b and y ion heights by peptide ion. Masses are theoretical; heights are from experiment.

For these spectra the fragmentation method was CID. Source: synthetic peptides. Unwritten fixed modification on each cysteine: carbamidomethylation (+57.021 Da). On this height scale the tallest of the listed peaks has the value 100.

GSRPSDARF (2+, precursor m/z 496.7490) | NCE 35
301.162=6.0 [b3]
393.224=93.0 [y3]
414.210=8.0 [b8^2]
600.274=100.0 [b6]
671.311=2.0 [b7]
692.336=11.0 [y6]

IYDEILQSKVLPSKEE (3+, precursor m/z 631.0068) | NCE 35
277.103=6.0 [y2]
295.145=9.0 [y5^2]
351.687=7.0 [y6^2]
392.182=2.0 [b3]
492.230=2.0 [y4]
508.785=3.0 [y9^2]
521.224=4.0 [b4]
545.793=13.0 [b9^2]
572.814=4.0 [y10^2]
589.283=82.0 [y5]
595.327=19.0 [b10^2]
634.308=2.0 [b5]
651.869=40.0 [b11^2]
685.898=6.0 [y12^2]
702.367=22.0 [y6]
747.392=6.0 [b6]
750.419=9.0 [y13^2]
801.435=11.0 [y7]
807.933=100.0 [y14^2]
872.480=2.0 [b15^2]
875.451=5.0 [b7]
889.465=21.0 [y15^2]
962.483=2.0 [b8]
1090.578=7.0 [b9]
1189.646=14.0 [b10]
1302.730=3.0 [b11]

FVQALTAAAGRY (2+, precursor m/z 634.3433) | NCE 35
247.144=2.0 [b2]
338.182=3.0 [y2]
375.203=3.0 [b3]
395.204=18.0 [y3]
446.240=5.0 [b4]
447.246=1.0 [y9^2]
466.241=14.0 [y4]
511.275=8.0 [y10^2]
537.278=19.0 [y5]
543.806=100.0 [b11^2]
559.324=16.0 [b5]
560.809=5.0 [y11^2]
608.315=16.0 [y6]
660.372=8.0 [b6]
709.363=20.0 [y7]
731.409=9.0 [b7]
802.446=11.0 [b8]
822.447=7.0 [y8]
873.483=15.0 [b9]
893.484=5.0 [y9]
930.504=3.0 [b10]
1021.543=5.0 [y10]
1086.605=9.0 [b11]

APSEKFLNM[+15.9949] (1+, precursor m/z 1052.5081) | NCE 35
385.172=8.0 [b4]
513.267=27.0 [b5]
540.249=5.0 [y4]
660.335=38.0 [b6]
668.344=16.0 [y5]
773.419=100.0 [b7]
797.386=14.0 [y6]
884.418=30.0 [y7]
887.462=90.0 [b8]
981.471=5.0 [y8]

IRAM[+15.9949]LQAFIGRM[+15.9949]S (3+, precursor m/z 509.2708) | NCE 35
171.118=3.0 [b3^2]
205.097=1.0 [y3^2]
233.608=4.0 [y4^2]
253.085=3.0 [y2]
270.192=3.0 [b2]
290.150=11.0 [y5^2]
301.178=2.0 [b5^2]
363.684=17.0 [y6^2]
365.207=20.0 [b6^2]
399.202=13.0 [y7^2]
400.726=27.0 [b7^2]
409.186=9.0 [y3]
463.232=4.0 [y8^2]
466.208=100.0 [y4]
474.260=87.0 [b8^2]
488.265=3.0 [b4]
530.802=63.0 [b9^2]
559.313=9.0 [b10^2]
579.292=41.0 [y5]
601.349=4.0 [b5]
628.810=2.0 [y11^2]
637.364=10.0 [b11^2]
706.860=2.0 [y12^2]
710.881=10.0 [b12^2]
726.360=19.0 [y6]
729.408=9.0 [b6]
797.397=15.0 [y7]
800.445=14.0 [b7]
947.513=11.0 [b8]